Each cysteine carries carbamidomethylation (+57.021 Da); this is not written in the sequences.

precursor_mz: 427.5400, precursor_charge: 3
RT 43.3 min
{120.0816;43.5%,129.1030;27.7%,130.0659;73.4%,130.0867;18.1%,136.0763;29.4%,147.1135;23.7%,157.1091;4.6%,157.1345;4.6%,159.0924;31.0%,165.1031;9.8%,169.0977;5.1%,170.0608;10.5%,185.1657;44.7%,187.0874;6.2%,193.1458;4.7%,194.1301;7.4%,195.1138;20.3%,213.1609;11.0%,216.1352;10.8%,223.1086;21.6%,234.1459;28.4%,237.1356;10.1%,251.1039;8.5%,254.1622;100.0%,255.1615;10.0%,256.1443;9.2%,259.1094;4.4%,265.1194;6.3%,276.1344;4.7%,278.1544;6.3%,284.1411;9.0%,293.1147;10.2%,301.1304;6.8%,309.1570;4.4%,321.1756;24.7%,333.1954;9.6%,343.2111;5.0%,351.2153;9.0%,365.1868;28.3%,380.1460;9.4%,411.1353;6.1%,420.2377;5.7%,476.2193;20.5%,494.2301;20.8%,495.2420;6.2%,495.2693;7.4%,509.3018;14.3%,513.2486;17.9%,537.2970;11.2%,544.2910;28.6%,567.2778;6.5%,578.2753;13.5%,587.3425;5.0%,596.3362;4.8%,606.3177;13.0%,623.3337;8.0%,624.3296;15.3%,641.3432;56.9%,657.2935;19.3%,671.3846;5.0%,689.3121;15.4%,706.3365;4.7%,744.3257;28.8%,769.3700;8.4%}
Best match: RPPWSYEMSK (probable, 90%)
Calculated monoisotopic mass: 1279.6019 Da | Error: -2.9 ppm | Explained intensity: 53% | Bond coverage: 8 of 9 | Order not fixed by the main ion series: R1-P2
Ions assigned: b2 254.1622, immonium W 159.0924, immonium Y 136.0763, y6 744.3257, y2 234.1459, y3 365.1868, y1-H2O 129.1030, y1 147.1135, internal-SY-CO 223.1086, y4 494.2301, y4-H2O 476.2193, internal-PP 195.1138, y5 657.2935, y1-NH3 130.0867, b5 624.3296, a4 509.3018, b5-H2O 606.3177, b4 537.2970, y2-H2O 216.1352, internal-YE 293.1147, b2-NH3 237.1356, internal-SYE 380.1460, internal-PW-CO 256.1443, b3 351.2153, internal-PW 284.1411, internal-SY 251.1039, internal-YE-CO 265.1194, a5 596.3362

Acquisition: Derived from Homo sapiens. Protein digestion was performed with trypsin. Fragmentation = HCD.